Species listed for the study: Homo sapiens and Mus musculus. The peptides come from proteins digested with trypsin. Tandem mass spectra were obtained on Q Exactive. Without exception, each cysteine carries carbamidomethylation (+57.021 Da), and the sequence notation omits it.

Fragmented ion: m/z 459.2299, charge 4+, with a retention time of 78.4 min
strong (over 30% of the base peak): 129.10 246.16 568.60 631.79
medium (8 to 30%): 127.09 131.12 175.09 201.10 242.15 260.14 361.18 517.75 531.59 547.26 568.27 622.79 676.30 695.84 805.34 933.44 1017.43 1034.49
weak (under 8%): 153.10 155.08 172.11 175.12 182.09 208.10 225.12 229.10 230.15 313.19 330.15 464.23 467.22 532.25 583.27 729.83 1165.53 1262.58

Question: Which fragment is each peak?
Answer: 175.12 is y1, 246.16 is y2, 361.18 is y3, 547.26 is y4, 676.30 is y5, 805.34 is y6, 933.44 is y7, 467.22 is y7++, 1034.49 is y8, 517.75 is y8++, 1165.53 is y9, 583.27 is y9++, 1262.58 is y10, 631.79 is y10++, 695.84 is y11++, 464.23 is y11+++, 531.59 is y13+++, 242.15 is b2, 313.19 is b3, 622.79 is y10-H2O++, 225.12 is b2-NH3, 201.10 is PM-CO internal, 229.10 is PM internal, 230.15 is TK internal, 260.14 is MK internal, 330.15 is PMT internal

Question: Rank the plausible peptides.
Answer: IQAMKPMTKEEWDAR
P(correct): 0.99

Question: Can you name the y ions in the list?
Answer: y1, y2, y3, y4, y5, y6, y7, y8, y9, y10, y11 and y13.

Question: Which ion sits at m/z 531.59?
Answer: The ion y13+++ gives the peak at m/z 531.59; it corresponds to the last 13 residues (AMKPMTKEEWDAR), charge 3+.

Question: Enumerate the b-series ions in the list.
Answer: b2 and b3.